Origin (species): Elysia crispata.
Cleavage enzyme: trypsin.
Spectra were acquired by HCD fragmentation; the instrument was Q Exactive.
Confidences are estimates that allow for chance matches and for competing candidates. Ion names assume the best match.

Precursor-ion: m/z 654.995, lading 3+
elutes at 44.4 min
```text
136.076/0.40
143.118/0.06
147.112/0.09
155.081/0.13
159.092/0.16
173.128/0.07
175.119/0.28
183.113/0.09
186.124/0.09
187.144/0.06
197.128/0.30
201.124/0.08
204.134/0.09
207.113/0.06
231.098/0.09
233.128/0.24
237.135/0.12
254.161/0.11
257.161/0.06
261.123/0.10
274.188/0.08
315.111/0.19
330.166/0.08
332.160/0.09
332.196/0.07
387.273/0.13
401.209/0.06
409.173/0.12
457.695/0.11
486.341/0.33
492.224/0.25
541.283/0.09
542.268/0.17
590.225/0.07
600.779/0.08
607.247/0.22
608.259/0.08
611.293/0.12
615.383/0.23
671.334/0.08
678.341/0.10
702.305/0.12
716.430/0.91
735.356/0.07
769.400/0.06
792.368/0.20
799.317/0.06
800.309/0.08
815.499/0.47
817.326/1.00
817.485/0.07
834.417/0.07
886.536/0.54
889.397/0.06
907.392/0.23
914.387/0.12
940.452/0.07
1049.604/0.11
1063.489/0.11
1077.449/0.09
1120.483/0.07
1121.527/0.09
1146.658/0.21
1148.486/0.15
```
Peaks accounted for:
817.326 → b7
716.430 → y6
886.536 → y8
815.499 → y7
136.076 → imm. Y
486.341 → y4
175.119 → y1
233.128 → internal-PY-CO
615.383 → y5
1146.658 → y10
542.268 → b5
1148.486 → b10
387.273 → y3
409.173 → b7++
914.387 → b8
702.305 → b6
237.135 → b2-NH3
457.695 → b8++
1049.604 → y9
254.161 → b2
261.123 → internal-PY
332.160 → internal-PYA
183.113 → internal-VT-H2O
231.098 → internal-TE
1077.449 → b9
330.166 → internal-VTE
800.309 → b7-NH3
274.188 → y2
201.124 → internal-VT
1120.483 → a10
173.128 → internal-VT-CO
799.317 → b7-H2O
257.161 → y2-NH3
Possible sequences:
1. RPSSNC(cam)DPYAVTEVLVR	secure
Chemical formula: C83H135N25O28S; Species: Elysia crispata; Neutral mass: 1961.963 Da